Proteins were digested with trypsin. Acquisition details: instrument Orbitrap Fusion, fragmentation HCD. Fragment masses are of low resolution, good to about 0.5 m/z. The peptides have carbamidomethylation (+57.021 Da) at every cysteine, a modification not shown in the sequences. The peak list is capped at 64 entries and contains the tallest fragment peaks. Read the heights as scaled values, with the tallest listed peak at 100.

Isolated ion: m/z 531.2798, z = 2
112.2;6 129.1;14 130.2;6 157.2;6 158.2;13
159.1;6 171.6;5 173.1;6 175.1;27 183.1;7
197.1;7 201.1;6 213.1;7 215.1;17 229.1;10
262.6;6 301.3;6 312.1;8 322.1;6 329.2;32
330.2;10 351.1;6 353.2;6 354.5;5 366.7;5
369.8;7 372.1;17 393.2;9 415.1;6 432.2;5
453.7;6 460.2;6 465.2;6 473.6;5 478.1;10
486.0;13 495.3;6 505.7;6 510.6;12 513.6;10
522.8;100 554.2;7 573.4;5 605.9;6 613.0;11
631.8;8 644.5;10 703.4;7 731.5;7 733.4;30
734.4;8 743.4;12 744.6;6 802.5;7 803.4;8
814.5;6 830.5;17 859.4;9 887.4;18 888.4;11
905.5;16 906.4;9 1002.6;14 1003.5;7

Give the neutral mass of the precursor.
1060.545 Da, i.e. (m/z − 1.00728) × 2.

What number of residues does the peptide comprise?
Length: 10 residues.

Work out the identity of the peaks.
129.1	a1
157.2	y1-H2O
175.1	y1
197.1	b2-NH3
215.1	y2-NH3
301.3	a3
312.1	b3-NH3
329.2	b3
573.4	b5
703.4	a7
731.5	b7
733.4	y7
734.4	y7+i
830.5	b8
887.4	b9
888.4	b9+i
905.5	y9
906.4	y9+i

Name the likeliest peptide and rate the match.
RGDIMSAVGR, 0.99

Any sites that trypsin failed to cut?
1 missed, following R1.

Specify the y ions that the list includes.
y1, y7 and y9.

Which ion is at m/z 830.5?
The ion b8 gives the peak at m/z 830.5; it corresponds to the first 8 residues (RGDIMSAV), charge 1+.